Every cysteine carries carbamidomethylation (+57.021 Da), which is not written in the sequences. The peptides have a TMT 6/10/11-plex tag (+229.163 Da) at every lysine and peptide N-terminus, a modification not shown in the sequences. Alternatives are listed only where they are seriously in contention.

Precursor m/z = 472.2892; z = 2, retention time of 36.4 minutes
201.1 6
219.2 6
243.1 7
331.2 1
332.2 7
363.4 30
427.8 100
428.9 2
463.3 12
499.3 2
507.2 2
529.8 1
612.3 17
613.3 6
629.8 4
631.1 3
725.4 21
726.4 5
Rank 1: TPAILEA
Match confidence: 0.99
Modifications: only the fixed ones | Molecular formula: C40[13C]4H75N8[15N]O13 | Calculated mass: 942.5589 Da | Explained intensity: 34% | Backbone bonds with an ion: 4 of 6 | From protein: Catenin delta-1 (CTNND1, O60716) | Protein positions: 677-683 | Organism: Homo sapiens | Cleavage: one end was not made by the enzyme | Order taken from the database: P2-A3, E6-A7
Peak labels: y2-H2O at 201.1 | y2 at 219.2 | b1 at 331.2 | y3 at 332.2 | p-H2O 2+ at 463.3 | b3 at 499.3 | b4 at 612.3 | b5 at 725.4 | b5 isotope at 726.4

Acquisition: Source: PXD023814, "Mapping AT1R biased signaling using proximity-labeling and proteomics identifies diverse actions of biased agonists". Species: Homo sapiens. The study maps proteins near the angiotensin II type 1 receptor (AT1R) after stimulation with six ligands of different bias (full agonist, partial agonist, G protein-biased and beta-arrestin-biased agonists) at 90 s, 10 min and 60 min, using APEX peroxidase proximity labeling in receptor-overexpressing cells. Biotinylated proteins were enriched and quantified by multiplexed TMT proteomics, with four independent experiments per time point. The proteins were cleaved with trypsin. For these spectra the fragmentation method was CID. MS2 resolution: low (0.5 m/z tolerance).